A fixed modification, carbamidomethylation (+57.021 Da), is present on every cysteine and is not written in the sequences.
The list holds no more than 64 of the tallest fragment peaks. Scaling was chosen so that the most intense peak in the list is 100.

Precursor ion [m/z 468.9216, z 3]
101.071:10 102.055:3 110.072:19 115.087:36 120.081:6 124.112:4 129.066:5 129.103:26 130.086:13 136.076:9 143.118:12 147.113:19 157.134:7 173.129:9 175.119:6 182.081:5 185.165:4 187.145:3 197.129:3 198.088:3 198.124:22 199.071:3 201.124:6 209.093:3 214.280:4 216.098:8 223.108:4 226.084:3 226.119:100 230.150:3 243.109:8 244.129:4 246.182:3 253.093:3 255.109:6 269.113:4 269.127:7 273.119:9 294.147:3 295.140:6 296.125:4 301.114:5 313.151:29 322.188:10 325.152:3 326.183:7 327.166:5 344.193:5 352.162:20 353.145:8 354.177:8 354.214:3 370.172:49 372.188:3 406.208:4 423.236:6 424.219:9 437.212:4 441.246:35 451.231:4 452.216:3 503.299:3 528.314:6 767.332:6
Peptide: KNYAVEATPGNLK (confidence 0.90)
Monoisotopic mass: 1403.7409 Da
Matched intensity: 36%
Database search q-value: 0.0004
Protein match: Large ribosomal subunit protein bL9 (rplI, P66317)
Position in protein: 33-45
Organism: Staphylococcus aureus
Measured neutral mass: 1403.743 Da
Order taken from the database: K1-Y3, A4-T8, P9-L12
Marked peaks:
101.071 10 ?
102.055 3 imm(E)
110.072 19 ?
115.087 36 ?
120.081 6 ?
124.112 4 ?
129.066 5 ?
129.103 26 y(1)-H2O
130.086 13 y(1)-NH3
136.076 9 imm(Y)
143.118 12 ?
147.113 19 y(1)
157.134 7 ?
173.129 9 ?
175.119 6 ?
182.081 5 ?
185.165 4 ?
187.145 3 ?
197.129 3 ?
198.088 3 ?
198.124 22 ?
199.071 3 ?
201.124 6 ?
209.093 3 ?
214.280 4 ?
216.098 8 ?
223.108 4 ?
226.084 3 ?
226.119 100 b(2)-NH3
230.150 3 ?
243.109 8 ?
244.129 4 ?
246.182 3 ?
253.093 3 ?
255.109 6 ?
269.113 4 ?
269.127 7 ?
273.119 9 ?
294.147 3 ?
295.140 6 ?
296.125 4 ?
301.114 5 ?
313.151 29 ?
322.188 10 ?
325.152 3 ?
326.183 7 ?
327.166 5 internal ATPG
344.193 5 ?
352.162 20 ?
353.145 8 ?
354.177 8 ?
354.214 3 ?
370.172 49 internal TPGN
372.188 3 ?
406.208 4 b(3)
423.236 6 ?
424.219 9 ?
437.212 4 ?
441.246 35 ?
451.231 4 ?
452.216 3 ?
503.299 3 ?
528.314 6 y(5)
767.332 6 ?

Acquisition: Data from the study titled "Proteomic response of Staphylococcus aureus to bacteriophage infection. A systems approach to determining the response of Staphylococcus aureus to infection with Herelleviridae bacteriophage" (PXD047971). The sample analysed here came from Staphylococcus aureus. The study asks how a phage-resistant clinical Staphylococcus aureus strain of sequence type 239 responds to infection with a Herelleviridae phage. Exponential cultures were either infected with phage vB_SauM-515A1 at MOI 10 or left uninfected for 30 min, in three biological replicates, and analysed by proteomics alongside transcriptomics. Proteins were cut into peptides with trypsin. MS used: Q Exactive HF.